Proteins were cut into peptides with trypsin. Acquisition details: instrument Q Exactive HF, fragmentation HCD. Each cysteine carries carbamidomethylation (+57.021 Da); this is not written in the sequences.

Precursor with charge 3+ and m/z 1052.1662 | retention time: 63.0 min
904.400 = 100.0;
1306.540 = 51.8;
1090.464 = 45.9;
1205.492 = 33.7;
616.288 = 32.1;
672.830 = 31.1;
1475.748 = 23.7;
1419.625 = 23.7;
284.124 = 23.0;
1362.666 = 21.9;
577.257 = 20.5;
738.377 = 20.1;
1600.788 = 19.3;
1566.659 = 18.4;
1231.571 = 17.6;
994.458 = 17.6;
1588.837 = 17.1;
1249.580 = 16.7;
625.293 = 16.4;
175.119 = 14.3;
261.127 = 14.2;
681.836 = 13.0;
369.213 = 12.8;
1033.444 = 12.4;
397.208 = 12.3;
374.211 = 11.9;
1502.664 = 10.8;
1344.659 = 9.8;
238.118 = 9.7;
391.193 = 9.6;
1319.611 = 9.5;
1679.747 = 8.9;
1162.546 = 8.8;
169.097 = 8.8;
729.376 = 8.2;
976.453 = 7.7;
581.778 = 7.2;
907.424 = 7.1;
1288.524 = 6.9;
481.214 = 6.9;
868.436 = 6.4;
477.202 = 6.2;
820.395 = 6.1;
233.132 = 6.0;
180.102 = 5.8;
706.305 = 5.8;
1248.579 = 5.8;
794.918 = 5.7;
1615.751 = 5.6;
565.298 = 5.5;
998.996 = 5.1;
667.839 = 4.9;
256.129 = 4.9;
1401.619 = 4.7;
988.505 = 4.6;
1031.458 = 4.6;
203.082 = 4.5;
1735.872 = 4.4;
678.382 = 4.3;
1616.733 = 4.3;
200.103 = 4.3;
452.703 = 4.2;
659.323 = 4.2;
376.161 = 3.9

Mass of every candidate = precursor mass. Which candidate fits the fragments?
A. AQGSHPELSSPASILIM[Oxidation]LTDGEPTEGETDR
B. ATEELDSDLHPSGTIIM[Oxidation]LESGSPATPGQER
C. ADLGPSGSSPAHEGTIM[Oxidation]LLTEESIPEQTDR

It is A, AQGSHPELSSPASILIM[Oxidation]LTDGEPTEGETDR. b and y ions matched in the spectrum: 30 for A, 2 for B and 2 for C.

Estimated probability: 0.99
Peak identities:
- 175.119: y1+
- 391.193: y3+
- 577.257: y5+
- 706.305: y6+
- 904.400: y8+
- 452.703: y8++
- 1033.444: y9+
- 1090.464: y10+
- 1205.492: y11+
- 1306.540: y12+
- 1419.625: y13+
- 1566.659: y14+
- 1679.747: y15+
- 200.103: b2+
- 481.214: b5+
- 820.395: b8+
- 907.424: b9+
- 994.458: b10+
- 1162.546: b12+
- 581.778: b12++
- 1249.580: b13+
- 625.293: b13++
- 1362.666: b14+
- 681.836: b14++
- 1475.748: b15+
- 738.377: b15++
- 1588.837: b16+
- 794.918: b16++
- 1735.872: b17+
- 868.436: b17++
- 1288.524: y12-H2O+
- 1401.619: y13-H2O+
- 1502.664: y14-CH4SO+
- 1615.751: y15-CH4SO+
- 976.453: b10-H2O+
- 1231.571: b13-H2O+
- 616.288: b13-H2O++
- 1344.659: b14-H2O+
- 672.830: b14-H2O++
- 729.376: b15-H2O++
- 169.097: int(PA)
- 233.132: int(IM[Oxidation]-CO)
- 238.118: int(SPA-H2O)
- 256.129: int(SPA)
- 261.127: int(IM[Oxidation])
- 284.124: int(GEP)
- 369.213: int(PASI)
- 374.211: int(LIM[Oxidation])
- 477.202: int(M[Oxidation]LTD)